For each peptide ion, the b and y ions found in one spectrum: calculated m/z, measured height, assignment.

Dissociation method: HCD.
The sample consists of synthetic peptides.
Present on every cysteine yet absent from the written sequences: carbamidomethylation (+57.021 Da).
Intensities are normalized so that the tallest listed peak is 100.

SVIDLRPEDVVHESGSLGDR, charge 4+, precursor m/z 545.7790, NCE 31
175.1190 12 y_1
187.1077 31 b_2
347.1674 5 y_3
460.2514 1 y_4
479.2229 37 y_9++
528.7571 2 y_10++
547.2834 4 y_5
551.6044 1 y_15+++
578.2913 8 y_11++
589.2991 67 y_16+++
604.3049 10 y_6
627.6414 36 y_17+++
665.3361 100 y_18+++
691.3369 31 y_7
698.3589 4 y_19+++
748.8524 5 y_14++
820.3795 29 y_8
940.9585 1 y_17++
957.4385 11 y_9

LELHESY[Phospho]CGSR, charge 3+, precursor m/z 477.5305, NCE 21
240.1052 5 y_4++
243.1339 18 b_2
319.1725 10 y_3
361.6200 1 y_5++
405.1360 1 y_6++
469.6573 1 y_7++
476.6942 4 b_7++
479.2031 13 y_4
538.1868 14 y_8++
556.7095 1 b_8++
594.7288 100 y_9++
622.3195 1 b_5
659.2501 64 y_10++
709.3515 3 b_6
722.2327 3 y_5
809.2648 3 y_6
938.3074 4 y_7
952.3812 3 b_7

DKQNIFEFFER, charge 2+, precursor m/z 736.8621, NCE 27
175.1190 11 y_1
244.1292 27 b_2
304.1616 5 y_2
372.1878 24 b_3
451.2299 11 y_3
486.2307 10 b_4
598.2984 23 y_4
599.3148 26 b_5
615.3011 5 y_9++
679.3486 29 y_10++
727.3409 26 y_5
746.3832 6 b_6
874.4094 100 y_6
875.4258 45 b_7
987.4935 27 y_7
1022.4942 2 b_8
1101.5364 63 y_8
1169.5626 1 b_9
1229.5950 47 y_9
1298.6052 3 b_10

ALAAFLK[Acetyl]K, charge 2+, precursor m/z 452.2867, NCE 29
147.1128 70 y_1
185.1284 57 b_2
256.1656 26 b_3
317.2183 26 y_2
327.2027 63 b_4
430.3024 19 y_3
474.2711 20 b_5
577.3708 33 y_4
587.3552 7 b_6
648.4079 38 y_5
719.4450 100 y_6